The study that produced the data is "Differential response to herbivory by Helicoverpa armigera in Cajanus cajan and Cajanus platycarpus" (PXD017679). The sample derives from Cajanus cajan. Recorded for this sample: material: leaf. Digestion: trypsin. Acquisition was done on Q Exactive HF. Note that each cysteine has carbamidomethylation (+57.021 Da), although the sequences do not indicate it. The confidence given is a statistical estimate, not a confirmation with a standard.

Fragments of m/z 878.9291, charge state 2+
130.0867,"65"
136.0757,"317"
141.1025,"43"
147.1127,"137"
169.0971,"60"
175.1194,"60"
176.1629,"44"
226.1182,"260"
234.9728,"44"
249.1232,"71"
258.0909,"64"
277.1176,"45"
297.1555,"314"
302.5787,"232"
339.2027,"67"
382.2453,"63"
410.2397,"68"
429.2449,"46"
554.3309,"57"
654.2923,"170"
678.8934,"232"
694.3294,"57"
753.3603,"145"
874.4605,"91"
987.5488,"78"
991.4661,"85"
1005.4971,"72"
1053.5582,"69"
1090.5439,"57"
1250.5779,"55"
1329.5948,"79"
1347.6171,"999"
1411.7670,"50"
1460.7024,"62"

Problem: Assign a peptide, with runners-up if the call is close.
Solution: APQIPCVTHVGGDMFK
Chance of being right: 0.99

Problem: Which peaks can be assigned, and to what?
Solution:
147.1127  y1
654.2923  y6
753.3603  y7
991.4661  y9
1090.5439  y10
1347.6171  y12
1460.7024  y13
169.0971  b2
297.1555  b3
410.2397  b4
130.0867  y1-17
141.1025  a2
382.2453  a4
226.1182  internal-PQ
258.0909  internal-PC
339.2027  internal-PQI
694.3294  internal-PCVTHV

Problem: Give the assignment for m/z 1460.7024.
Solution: m/z 1460.7024 is identified as y13, representing the last 13 residues (IPCVTHVGGDMFK), charge 1+.